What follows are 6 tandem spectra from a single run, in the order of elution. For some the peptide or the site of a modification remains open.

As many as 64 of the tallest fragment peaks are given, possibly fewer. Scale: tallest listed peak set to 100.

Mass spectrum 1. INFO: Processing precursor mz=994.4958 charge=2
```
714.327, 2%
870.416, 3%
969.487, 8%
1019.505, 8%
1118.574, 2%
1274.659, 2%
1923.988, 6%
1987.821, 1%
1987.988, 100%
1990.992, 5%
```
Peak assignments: 1987.99 (p); 1019.51 (y8); 969.49 (b10); 870.42 (b9); 1118.57 (y9); 714.33 (b7); 1274.66 (y11)
Proposed sequence: PQTAGC[Carbamidomethyl]VGVVPM[Oxidation]QC[Carbamidomethyl]LQVK
Est. probability: 60%

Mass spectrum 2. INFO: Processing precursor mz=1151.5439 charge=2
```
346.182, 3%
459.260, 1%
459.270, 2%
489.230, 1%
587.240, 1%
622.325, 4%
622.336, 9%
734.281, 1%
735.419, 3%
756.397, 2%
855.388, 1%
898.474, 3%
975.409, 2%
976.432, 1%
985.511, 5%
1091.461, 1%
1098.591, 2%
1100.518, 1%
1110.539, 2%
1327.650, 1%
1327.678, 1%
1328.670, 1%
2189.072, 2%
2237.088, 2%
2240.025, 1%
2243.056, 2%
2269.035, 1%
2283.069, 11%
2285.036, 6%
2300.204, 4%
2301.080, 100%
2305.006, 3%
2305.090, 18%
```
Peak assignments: 622.34 (y5); 985.51 (y8); 735.42 (y6); 898.47 (y7); 346.18 (y3); 975.41 (b9); 1098.59 (y9); 459.27 (y4); 587.24 (b6); 734.28 (b7); 1327.68 (y11)
Proposed sequence: NTN[Deamidated]GQAM[Oxidation]QIDNLSYIYLGNR
Est. probability: 65%
Next best: NTNGQ[Deamidated]AM[Oxidation]QIDNLSYIYLGNR [15%]; N[Deamidated]TNGQAM[Oxidation]QIDNLSYIYLGNR [15%]
Same sequence; the site is what is uncertain.

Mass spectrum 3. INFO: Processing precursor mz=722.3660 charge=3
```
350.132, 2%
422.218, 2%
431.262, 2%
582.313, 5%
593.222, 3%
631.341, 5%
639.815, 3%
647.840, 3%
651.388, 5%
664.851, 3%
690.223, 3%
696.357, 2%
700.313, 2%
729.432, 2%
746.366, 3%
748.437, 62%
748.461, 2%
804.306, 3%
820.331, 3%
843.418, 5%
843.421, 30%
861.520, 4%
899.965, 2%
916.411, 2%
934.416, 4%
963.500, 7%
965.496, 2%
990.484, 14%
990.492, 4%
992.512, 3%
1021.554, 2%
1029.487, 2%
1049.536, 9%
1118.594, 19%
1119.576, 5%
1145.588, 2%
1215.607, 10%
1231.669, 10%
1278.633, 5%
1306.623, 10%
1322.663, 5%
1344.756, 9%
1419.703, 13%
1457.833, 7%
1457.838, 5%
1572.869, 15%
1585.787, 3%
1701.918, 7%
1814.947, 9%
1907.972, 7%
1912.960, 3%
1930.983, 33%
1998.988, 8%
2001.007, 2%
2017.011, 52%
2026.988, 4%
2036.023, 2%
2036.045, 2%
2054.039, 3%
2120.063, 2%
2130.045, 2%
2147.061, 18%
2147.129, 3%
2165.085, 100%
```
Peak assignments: 2165.09 (p); 1930.98 (y17); 843.42 (y8); 1118.59 (y10); 1572.87 (y14); 1231.67 (y11); 1344.76 (y12); 1701.92 (y15); 631.34 (y6); 1457.84 (y13); 1322.66 (b11); 934.42 (b8); 990.49 (y9); 593.22 (b5); 746.37 (y7); 1912.96 (y17-H2O); 804.31 (b7-NH3); 422.22 (y8++); 916.41 (b8-H2O); 431.26 (y4); 899.97 (y16-NH3++); 350.13 (b3); 1029.49 (b9-H2O)
Proposed sequence: FSDNEN[Deamidated]LIIKFPDAEGNIK
Est. probability: 98%
Error: +3.4 ppm

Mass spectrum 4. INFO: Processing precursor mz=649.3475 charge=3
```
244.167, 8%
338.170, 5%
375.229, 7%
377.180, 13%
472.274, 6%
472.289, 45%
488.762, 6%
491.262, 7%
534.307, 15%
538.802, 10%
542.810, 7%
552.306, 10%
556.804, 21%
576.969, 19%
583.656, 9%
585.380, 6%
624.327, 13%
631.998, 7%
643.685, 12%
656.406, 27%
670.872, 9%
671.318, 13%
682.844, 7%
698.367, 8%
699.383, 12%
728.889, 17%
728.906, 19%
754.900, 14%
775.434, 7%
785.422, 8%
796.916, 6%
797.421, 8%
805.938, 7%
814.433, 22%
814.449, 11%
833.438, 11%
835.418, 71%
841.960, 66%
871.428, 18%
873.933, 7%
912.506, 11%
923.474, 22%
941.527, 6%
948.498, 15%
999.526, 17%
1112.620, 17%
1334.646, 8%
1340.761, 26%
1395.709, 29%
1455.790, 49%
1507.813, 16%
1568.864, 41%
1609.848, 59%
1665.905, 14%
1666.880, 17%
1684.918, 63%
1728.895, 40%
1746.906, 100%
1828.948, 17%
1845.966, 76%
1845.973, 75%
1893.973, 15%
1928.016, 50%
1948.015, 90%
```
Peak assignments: 1845.97 (y17); 841.96 (y16++); 1455.79 (y14); 1568.86 (y15); 1340.76 (y13); 923.47 (y17++); 1828.95 (y17-NH3); 1112.62 (y11); 1665.91 (y16-NH3); 377.18 (b3); 833.44 (y16-NH3++); 814.45 (y8); 670.87 (y13++); 797.42 (y8-NH3); 244.17 (y2)
Proposed sequence: VYNLDIN[Deamidated]GLKNALSNAPK via the M+1 peak
Est. probability: 30%

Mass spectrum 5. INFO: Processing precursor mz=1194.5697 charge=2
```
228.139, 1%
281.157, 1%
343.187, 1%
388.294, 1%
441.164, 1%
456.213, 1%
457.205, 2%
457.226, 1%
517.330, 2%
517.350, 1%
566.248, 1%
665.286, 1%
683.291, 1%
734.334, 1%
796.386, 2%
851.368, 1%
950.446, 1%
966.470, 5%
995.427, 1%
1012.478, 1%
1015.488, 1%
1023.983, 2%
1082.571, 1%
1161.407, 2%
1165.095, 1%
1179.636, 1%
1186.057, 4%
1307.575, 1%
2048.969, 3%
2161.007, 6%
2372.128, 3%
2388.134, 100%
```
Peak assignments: 2388.13 (p); 2161.01 (y18); 966.47 (y16++); 1186.06 (p-NH3++); 1023.98 (y17++); 457.21 (b4); 796.39 (b7); 517.33 (y4); 683.29 (b6); 995.43 (b9-NH3); 1082.57 (y9); 388.29 (y3); 665.29 (b6-H2O)
Proposed sequence: NINN[Deamidated]PEIDTYMSSYIDELKK
Est. probability: 85%
Error: +1.9 ppm

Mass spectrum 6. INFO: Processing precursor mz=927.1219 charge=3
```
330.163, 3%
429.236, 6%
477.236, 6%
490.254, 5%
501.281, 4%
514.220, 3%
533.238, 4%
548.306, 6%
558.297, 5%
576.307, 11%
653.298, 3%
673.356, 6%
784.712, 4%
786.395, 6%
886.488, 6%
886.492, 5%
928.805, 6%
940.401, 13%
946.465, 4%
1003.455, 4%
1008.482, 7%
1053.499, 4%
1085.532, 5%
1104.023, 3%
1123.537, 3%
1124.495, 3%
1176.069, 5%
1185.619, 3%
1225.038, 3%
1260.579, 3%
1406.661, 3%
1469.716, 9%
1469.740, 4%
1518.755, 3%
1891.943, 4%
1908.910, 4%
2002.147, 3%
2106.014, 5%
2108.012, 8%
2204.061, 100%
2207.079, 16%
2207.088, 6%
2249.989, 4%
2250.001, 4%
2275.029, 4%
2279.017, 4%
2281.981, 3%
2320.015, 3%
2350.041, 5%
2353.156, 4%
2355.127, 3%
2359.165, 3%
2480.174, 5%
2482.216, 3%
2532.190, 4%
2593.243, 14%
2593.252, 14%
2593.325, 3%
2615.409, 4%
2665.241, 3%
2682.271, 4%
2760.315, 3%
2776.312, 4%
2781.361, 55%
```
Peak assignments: 2204.06 (y18); 2593.25 (y21); 576.31 (b5); 429.24 (b4); 673.36 (b6); 786.40 (int(PIHQYF)); 548.31 (a5); 477.24 (int(SLEF)); 2480.17 (y20); 1176.07 (y19++); 558.30 (b5-H2O); 1908.91 (y15)
Proposed sequence: VSLEFPPTPIHQYFN[Deamidated]GIDHFYTR
Est. probability: 85%
Error: -0.1 ppm

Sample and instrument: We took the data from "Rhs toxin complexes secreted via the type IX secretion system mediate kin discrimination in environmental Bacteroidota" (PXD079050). Organism(s): Chryseobacterium nematophagum. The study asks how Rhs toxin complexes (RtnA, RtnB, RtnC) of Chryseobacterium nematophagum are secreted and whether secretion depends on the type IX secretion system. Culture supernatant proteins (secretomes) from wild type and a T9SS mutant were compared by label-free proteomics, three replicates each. Sample conditions: material: culture supernatant (secreted proteins); genotype: wild type; time: overnight culture; extract: TCA precipitation. Digested with trypsin. Recorded on timsTOF HT.